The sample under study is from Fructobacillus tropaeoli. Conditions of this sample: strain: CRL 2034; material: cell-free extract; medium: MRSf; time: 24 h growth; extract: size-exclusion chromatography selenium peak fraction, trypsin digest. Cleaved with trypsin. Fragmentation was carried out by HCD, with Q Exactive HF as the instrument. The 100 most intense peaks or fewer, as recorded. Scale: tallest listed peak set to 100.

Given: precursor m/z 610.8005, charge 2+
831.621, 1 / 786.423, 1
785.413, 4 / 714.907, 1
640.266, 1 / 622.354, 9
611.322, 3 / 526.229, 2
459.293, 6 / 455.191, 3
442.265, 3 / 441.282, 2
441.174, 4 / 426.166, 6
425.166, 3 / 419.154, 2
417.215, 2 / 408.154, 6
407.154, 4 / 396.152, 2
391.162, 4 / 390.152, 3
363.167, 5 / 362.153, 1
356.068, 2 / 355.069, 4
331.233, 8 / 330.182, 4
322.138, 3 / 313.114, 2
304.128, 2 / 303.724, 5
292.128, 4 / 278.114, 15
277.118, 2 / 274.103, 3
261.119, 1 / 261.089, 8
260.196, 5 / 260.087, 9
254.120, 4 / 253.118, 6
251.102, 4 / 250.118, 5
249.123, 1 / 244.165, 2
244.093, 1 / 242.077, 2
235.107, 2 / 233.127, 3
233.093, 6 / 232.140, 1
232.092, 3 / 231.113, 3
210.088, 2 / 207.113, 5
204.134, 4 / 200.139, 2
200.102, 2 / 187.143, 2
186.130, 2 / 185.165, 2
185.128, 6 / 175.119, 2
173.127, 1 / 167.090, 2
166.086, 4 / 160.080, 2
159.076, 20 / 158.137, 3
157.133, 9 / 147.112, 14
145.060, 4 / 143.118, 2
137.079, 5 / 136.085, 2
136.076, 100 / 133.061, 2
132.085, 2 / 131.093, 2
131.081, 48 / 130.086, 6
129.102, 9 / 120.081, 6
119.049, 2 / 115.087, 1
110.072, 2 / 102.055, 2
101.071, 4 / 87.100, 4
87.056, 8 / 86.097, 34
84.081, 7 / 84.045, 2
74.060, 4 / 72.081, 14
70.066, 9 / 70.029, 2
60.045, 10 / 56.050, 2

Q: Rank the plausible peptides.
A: SAYNYYQALK - 99%

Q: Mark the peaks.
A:
136.08 immonium Y
131.08 a2
86.10 immonium L/I
159.08 b2
278.11 internal-YN
147.11 y1
60.05 a1
622.35 y5
129.10 y1-H2O
157.13 internal-AL-CO
331.23 y3
87.06 immonium N
84.08 immonium K-NH3
130.09 y1-NH3
185.13 internal-AL
459.29 y4
207.11 internal-AY-CO
137.08 immonium Y 13C
250.12 internal-YN-CO
363.17 internal-YQA
260.20 y2
292.13 internal-YQ
441.17 internal-YNY
101.07 immonium Q
87.10 immonium L/I 13C
785.41 y6
322.14 b3
442.27 y4-NH3
455.19 internal-YYQ
132.09 a2 13C
84.05 immonium Q-NH3
304.13 b3-H2O
419.15 b4-NH3
235.11 internal-AY
526.23 internal-YYQA
200.10 internal-QA
441.28 y4-H2O
160.08 b2 13C
786.42 y6 13C